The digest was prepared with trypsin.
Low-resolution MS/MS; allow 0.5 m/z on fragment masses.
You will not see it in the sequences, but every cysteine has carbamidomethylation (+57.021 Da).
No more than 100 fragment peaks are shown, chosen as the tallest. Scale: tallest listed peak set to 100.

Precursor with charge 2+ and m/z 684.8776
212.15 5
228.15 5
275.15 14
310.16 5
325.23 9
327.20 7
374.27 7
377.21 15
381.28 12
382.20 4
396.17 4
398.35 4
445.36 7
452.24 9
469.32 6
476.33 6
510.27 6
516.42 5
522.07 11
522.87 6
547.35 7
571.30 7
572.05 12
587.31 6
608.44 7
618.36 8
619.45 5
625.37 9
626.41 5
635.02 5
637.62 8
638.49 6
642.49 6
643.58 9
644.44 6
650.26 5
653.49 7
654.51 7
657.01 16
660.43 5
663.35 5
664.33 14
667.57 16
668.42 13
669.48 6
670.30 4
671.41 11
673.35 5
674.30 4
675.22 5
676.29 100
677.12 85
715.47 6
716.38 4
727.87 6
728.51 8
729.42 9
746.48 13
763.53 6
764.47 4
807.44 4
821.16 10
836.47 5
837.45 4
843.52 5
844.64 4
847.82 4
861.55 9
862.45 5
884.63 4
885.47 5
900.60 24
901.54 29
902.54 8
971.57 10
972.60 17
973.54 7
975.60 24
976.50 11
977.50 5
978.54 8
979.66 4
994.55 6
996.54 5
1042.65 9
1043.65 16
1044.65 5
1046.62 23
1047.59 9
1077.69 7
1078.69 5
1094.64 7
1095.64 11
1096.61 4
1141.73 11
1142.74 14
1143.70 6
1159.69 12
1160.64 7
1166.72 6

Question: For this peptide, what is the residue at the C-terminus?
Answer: Lysine (K)

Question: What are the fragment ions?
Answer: 228.15 [b2], 275.15 [y3], 310.16 [b3-NH3], 327.20 [b3], 374.27 [y4], 381.28 [b4-NH3], 398.35 [b4], 445.36 [y5], 452.24 [b5-NH3], 469.32 [b5], 516.42 [y6], 522.07 [y12²⁺], 587.31 [y7], 654.51 [b7], 676.29 [parent-H2O²⁺], 715.47 [y8], 836.47 [b9-NH3], 843.52 [y9], 900.60 [y10], 971.57 [y11], 978.54 [b11-NH3], 979.66 [b11-NH3+i], 1042.65 [y12], 1077.69 [b12-NH3], 1078.69 [b12-NH3+i], 1094.64 [b12], 1141.73 [y13]

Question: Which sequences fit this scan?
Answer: QVVAAGQQAAAVAGK (0.99)